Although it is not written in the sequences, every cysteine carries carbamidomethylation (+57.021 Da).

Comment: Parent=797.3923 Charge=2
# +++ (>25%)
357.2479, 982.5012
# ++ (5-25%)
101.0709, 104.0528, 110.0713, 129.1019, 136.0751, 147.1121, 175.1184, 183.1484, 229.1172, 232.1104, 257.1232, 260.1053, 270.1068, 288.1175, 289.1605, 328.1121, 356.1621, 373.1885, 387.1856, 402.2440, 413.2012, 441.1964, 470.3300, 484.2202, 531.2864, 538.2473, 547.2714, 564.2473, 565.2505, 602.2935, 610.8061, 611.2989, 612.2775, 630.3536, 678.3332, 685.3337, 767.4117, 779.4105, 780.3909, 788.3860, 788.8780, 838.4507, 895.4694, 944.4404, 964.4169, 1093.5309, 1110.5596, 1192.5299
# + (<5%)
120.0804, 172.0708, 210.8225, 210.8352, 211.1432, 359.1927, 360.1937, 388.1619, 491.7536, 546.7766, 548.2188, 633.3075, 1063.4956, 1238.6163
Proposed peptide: (pyro)-QIMQQSGAHVELNR
Probability: 0.99
Modifications: cyclisation to pyroglutamate on the N-terminus
Formula: C66H108N22O22S
Mass error: -1.8 ppm
Intensity explained: 58%
Source protein: Far upstream element-binding protein 3-like isoform X1 (LOC116290080, A0A6P8H924)
Position in protein: 417-430
Residues whose order the peaks leave open: Q1-I2
Identified fragments:
y9 982.5012
y8 895.4694
y4 531.2864
y6 767.4117
internal-MQ 260.1053
parent-NH3++ 788.8780
y10 1110.5596
immonium M 104.0528
y5 630.3536
b3 356.1621
y11-NH3++ 611.2989
immonium Q 101.0709
y12++ 685.3337
y3 402.2440
y1 175.1184
y11-H2O++ 610.8061
b4 484.2202
y7 838.4507
internal-IMQ 373.1885
b9 964.4169
y2 289.1605
immonium H 110.0713
internal-MQ-CO 232.1104
y10-NH3++ 547.2714
b5 612.2775
y10-NH3 1093.5309
internal-VE 229.1172
parent-H2O++ 788.3860
b11 1192.5299
internal-QQ 257.1232
y9++ 491.7536
y10-H2O++ 546.7766
y11 1238.6163
b10 1063.4956
internal-MQQ 388.1619

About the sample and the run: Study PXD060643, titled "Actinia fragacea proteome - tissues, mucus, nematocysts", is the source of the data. Sampled organism(s): Actinia fragacea. Cleavage enzyme: trypsin. Fragmentation by HCD; spectra measured on Q Exactive HF.